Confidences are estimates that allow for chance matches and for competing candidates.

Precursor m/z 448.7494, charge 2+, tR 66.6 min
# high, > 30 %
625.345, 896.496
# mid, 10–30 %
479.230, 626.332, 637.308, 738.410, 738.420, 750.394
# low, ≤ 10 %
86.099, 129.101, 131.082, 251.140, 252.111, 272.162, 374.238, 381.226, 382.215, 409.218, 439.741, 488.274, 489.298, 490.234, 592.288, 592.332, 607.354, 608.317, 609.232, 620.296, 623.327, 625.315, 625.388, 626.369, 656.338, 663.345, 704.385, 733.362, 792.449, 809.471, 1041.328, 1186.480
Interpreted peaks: 86.099 L/I immonium, 131.082 a2, 272.162 b3, 374.238 y3, 381.226 a4, 409.218 b4, 439.741 precursor-18^2, 488.274 y4, 608.317 y5-17, 625.345 y5, 637.308 b6, 733.362 b7-17, 738.420 y6, 750.394 b7, 792.449 y7-17, 809.471 y7, 896.496 precursor
Best candidate: SALHNNIK
Posterior probability: 99%
Calculated monoisotopic mass: 895.4876 Da
Precursor error: -3.7 ppm
Intensity explained: 67%
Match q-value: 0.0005
Protein: tRNA dimethylallyltransferase (miaA, O25961)
Taxon: Helicobacter pylori
Neutral mass: 895.484 Da
Order not fixed by the main ion series: none

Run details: The sample: organism: Helicobacter pylori. Protease: trypsin.